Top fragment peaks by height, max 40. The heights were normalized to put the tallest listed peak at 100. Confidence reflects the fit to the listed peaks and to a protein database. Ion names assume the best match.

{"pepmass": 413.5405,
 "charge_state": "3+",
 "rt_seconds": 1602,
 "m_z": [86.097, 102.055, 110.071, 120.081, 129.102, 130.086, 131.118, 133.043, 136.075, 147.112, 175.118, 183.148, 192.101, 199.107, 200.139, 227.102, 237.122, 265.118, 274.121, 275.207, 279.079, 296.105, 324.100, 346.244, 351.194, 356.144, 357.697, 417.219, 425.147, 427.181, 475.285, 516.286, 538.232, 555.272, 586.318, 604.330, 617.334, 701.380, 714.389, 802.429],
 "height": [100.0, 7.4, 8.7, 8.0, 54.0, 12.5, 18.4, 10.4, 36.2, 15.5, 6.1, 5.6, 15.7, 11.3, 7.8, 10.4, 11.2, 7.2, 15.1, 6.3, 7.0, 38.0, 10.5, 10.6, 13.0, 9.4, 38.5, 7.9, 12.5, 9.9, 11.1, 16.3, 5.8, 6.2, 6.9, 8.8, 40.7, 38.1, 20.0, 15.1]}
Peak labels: imm. L/I = 86.097 | y_1-H2O = 129.102 | y_6 = 701.380 | internal C[Carbamidomethyl]Y-CO = 296.105 | imm. Y = 136.075 | y_1 = 147.112 | y_7 = 802.429 | b_2 = 274.121 | y_6^2 = 351.194 | y_1-NH3 = 130.086 | internal C[Carbamidomethyl]YT = 425.147 | internal TP = 199.107 | internal YT-CO = 237.122 | y_4 = 475.285 | y_3 = 346.244 | internal C[Carbamidomethyl]Y = 324.100 | internal PE = 227.102 | imm. C(cam) = 133.043 | internal PEEA = 427.181 | internal PEE = 356.144 | y_5 = 604.330 | internal AK = 200.139 | imm. E = 102.055 | internal YT = 265.118 | y_5-H2O = 586.318 | y_2 = 275.207 | internal PEEAK = 555.272 | b_4 = 538.232
Proposed peptides:
#1 IC[Carbamidomethyl]YTPEEAKK | secure, 99%
Chemical formula: C54H87N13O18S | Monoisotopic mass: 1237.6013 Da | Precursor mass error: -1.3 ppm | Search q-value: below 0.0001 | Neutral mass: 1237.600 Da
Probable second peptide in the scan: LPTVNQR (2+), giving y_1 = 175.118 | y_3 = 417.219 | y_4 = 516.286 | y_5 = 617.334 | y_6 = 714.389

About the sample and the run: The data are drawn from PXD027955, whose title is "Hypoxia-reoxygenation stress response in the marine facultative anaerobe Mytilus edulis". This sample is of Mytilus edulis origin. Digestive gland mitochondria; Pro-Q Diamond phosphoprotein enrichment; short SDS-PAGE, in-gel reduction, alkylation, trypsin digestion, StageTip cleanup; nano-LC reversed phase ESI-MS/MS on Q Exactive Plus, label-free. Sample conditions: material: digestive gland mitochondria; extract: phosphoprotein enrichment; treatment: normoxic control. The protease used was trypsin.